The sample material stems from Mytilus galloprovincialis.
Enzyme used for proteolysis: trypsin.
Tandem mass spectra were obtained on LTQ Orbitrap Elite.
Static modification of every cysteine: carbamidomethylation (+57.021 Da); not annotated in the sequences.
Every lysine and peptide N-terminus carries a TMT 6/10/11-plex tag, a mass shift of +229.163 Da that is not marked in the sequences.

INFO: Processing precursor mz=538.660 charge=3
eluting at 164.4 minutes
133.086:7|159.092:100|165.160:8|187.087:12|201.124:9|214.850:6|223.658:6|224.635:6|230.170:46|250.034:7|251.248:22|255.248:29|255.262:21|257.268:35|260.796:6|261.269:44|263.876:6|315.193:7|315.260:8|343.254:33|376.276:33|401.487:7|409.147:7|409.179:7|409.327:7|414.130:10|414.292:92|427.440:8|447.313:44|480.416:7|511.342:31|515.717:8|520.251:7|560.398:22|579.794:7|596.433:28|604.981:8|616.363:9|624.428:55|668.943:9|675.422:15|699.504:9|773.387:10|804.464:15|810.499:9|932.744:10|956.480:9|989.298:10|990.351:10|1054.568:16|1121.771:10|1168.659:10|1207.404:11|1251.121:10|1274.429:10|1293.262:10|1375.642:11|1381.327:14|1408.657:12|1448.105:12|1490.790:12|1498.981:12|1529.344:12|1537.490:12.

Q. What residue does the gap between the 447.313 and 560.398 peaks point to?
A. It works out to 113.085, which fits leucine or isoleucine (L/I) (residue mass 113.084).

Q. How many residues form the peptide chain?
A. It contains 10 residues.

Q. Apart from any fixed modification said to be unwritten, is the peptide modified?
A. No, nothing to report.

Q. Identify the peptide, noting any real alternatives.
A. LAPIWEDLAK
ID confidence: 99%

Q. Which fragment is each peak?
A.
* 159.092 = Imm-W
* 230.170 = cleaved tag
* 315.260 = a1
* 343.254 = b1
* 376.276 = y1
* 414.292 = b2
* 447.313 = y2
* 511.342 = b3
* 560.398 = y3
* 596.433 = a4
* 624.428 = b4
* 675.422 = y4
* 804.464 = y5
* 810.499 = b5
* 1054.568 = b7

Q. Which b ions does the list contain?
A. b1, b2, b3, b4, b5 and b7.

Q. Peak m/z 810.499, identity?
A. m/z 810.499, ion b5, the first 5 residues (LAPIW), charge 1+.

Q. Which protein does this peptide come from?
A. Thioredoxin domain-containing protein 5 (MGAL_10B041593, A0A8B6BT38), residues 182 to 191.

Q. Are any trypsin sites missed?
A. None.